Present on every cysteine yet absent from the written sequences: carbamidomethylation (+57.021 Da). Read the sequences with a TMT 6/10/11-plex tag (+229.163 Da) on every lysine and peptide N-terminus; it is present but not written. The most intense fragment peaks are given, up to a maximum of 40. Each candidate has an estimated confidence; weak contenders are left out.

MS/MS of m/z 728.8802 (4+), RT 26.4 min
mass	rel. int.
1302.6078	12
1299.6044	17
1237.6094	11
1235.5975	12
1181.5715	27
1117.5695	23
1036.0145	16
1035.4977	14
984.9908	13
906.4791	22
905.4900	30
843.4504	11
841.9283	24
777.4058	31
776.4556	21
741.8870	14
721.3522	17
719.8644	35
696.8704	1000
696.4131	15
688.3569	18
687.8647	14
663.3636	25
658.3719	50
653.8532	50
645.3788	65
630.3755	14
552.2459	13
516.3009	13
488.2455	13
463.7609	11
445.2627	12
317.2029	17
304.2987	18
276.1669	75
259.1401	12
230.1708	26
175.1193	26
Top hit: VSTQPTTGTQEASAELRPAAAPESGAR (confidence 0.90)
Modified residues: only the fixed ones | Error: +2.7 ppm | Cleavages seen: 6 of 26 | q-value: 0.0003 | Taxon: Rattus norvegicus
Peak annotations: y1 175.1193 | whole tag 230.1708 | b4 645.3788 | y13-H2O^2 653.8532 | y15^2 741.8870 | y16^2 777.4058 | y17^2 841.9283 | y20^2 984.9908

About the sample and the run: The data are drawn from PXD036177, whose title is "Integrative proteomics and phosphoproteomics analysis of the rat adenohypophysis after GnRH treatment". Species of origin: Rattus norvegicus. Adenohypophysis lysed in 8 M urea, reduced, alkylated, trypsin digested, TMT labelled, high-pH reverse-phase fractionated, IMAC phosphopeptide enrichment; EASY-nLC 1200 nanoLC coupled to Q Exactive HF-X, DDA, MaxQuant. Sample conditions: material: adenohypophysis; multiplexed conditions: negative control and GnRH (gonadorelin) treated. The digest was prepared with trypsin. These are HCD spectra.